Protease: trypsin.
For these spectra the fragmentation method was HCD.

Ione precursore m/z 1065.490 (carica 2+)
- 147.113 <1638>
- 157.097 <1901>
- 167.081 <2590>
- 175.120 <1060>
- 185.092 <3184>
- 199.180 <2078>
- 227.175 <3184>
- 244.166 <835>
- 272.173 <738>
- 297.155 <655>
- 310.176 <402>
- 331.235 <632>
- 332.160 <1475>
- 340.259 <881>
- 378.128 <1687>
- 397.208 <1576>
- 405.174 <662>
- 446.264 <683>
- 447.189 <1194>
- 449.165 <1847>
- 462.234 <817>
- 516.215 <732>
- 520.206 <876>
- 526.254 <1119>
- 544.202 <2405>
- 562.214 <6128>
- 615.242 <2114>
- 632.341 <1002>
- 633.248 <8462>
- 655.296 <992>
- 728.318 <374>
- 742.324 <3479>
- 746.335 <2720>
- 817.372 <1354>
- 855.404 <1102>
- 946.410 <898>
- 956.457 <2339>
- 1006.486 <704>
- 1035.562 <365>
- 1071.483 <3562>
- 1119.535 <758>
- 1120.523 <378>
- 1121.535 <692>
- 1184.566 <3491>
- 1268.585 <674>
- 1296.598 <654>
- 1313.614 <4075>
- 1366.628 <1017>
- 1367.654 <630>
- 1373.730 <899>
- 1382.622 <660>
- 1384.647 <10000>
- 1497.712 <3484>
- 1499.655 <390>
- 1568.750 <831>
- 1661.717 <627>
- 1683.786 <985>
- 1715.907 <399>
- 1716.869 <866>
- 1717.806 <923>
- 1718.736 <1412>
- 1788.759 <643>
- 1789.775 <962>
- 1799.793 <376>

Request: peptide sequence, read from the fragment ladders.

Precursor neutral mass is 2128.965 Da (m/z 1065.490, charge state 2+).

y-ion series, C-terminus onward, starting at 19.018 (water plus a proton):
y1 147.113: +128.095 = K
y2 310.176: +163.063 = Y
y3 397.208: +87.032 = S
y4 526.254: +129.046 = E
y5 655.296: +129.042 = E
y6 742.324: +87.028 = S
y7 855.404: +113.080 = L/I
y8 956.457: +101.053 = T
y9 1071.483: +115.026 = D
y10 1184.566: +113.083 = L/I
y11 1313.614: +129.048 = E
y12 1384.647: +71.033 = A
y? 1683.786: +299.139 = an unassigned stretch
Beyond the last y ion, up to the whole peptide (MH+): 446.19 = an unassigned stretch

Starting from a proton (1.007), the b series reads from the N-terminus:
b2 185.092: +184.085 = a gap that could be P + S
b3 332.160: +147.068 = F
b4 447.189: +115.029 = D
b5 562.214: +115.025 = D
b6 633.248: +71.034 = A
b7 746.335: +113.087 = L/I
b8 817.372: +71.037 = A
b9 946.410: +129.038 = E

That gives [184.085 Da]FDDALAELDTLSEESYK; these steps do not settle the rest. Leu and Ile weigh the same, so both are written L.

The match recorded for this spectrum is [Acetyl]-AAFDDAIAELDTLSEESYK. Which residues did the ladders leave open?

184.085: [Acetyl]-AA, 184.085 by calculation
Peptide mass: 2128.969 Da (calculated).

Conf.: high, 99%
Explained peaks: y1 147.113, a2 157.097, b2-H2O 167.081, b2 185.092, y2 310.176, b3 332.160, internal-FDD 378.128, y3 397.208, b4 447.189, internal-AFDD 449.165, y4 526.254, b5-H2O 544.202, b5 562.214, b6-H2O 615.242, b6 633.248, y5 655.296, b7-H2O 728.318, y6 742.324, b7 746.335, b8 817.372, y7 855.404, b9 946.410, y8 956.457, y9 1071.483, y10 1184.566, y11 1313.614, y12-H2O 1366.628, y12 1384.647, y15 1683.786
Probable co-eluting peptide: LLLAGYDDFNC[Carbamidomethyl]NVWDALK/2 at m/z 1064.02, with b2 227.175, y3 331.235, b3 340.259, y4 446.264, y5 632.341